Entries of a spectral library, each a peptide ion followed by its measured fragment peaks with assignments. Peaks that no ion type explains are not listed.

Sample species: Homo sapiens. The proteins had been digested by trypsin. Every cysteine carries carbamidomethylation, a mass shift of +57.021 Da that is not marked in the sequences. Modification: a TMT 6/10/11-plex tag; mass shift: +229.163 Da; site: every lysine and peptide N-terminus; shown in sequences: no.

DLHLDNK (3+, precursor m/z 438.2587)
110.072[100] (imm(H))
458.282[70] (b2)
345.197[55] (b1)
230.170[54] (cleaved tag)
605.348[30] (y3)
490.321[25] (y2)
430.287[24] (a2)
376.277[19] (y1)
595.340[17] (b3)
567.340[6] (a3)
251.151[4] (LH internal)
Match confidence: very strong

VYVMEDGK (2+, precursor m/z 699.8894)
230.170[100] (cleaved tag)
433.298[55] (y2)
329.238[36] (b1)
492.301[34] (b2)
301.244[25] (a1)
1070.531[20] (y7)
591.368[19] (b3)
808.408[16] (y5)
548.323[13] (y3)
966.471[12] (b6)
677.364[7] (y4)
376.277[5] (y1)
851.455[5] (b5)
907.486[5] (y6)
722.412[5] (b4)
563.374[5] (a3)
464.307[3] (a2)
Match confidence: very strong

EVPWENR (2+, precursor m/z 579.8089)
458.281[100] (b2)
359.213[88] (b1)
230.170[76] (cleaved tag)
289.162[63] (y2)
175.119[49] (y1)
701.336[23] (y5)
800.401[22] (y6)
331.218[21] (a1)
430.286[21] (a2)
741.414[17] (b4)
112.087[12] (imm(R-NH3))
284.139[11] (PW internal)
158.093[11] (y1-NH3)
Match confidence: very strong

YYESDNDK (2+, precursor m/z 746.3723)
230.170[100] (cleaved tag)
376.276[34] (y1)
393.233[22] (b1)
365.238[17] (a1)
887.408[16] (b5)
605.350[8] (y3)
1116.459[7] (b7)
685.339[6] (b3)
Match confidence: strong

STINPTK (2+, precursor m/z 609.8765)
230.170[100] (cleaved tag)
376.275[40] (y1)
574.378[31] (y3)
418.253[29] (b2)
645.369[22] (b4)
531.337[19] (b3)
688.421[17] (y4)
289.207[7] (a1)
477.323[6] (y2)
843.487[6] (b6)
671.387[6] (y4-NH3)
390.257[5] (a2)
902.555[5] (y6)
317.203[5] (b1)
Match confidence: very strong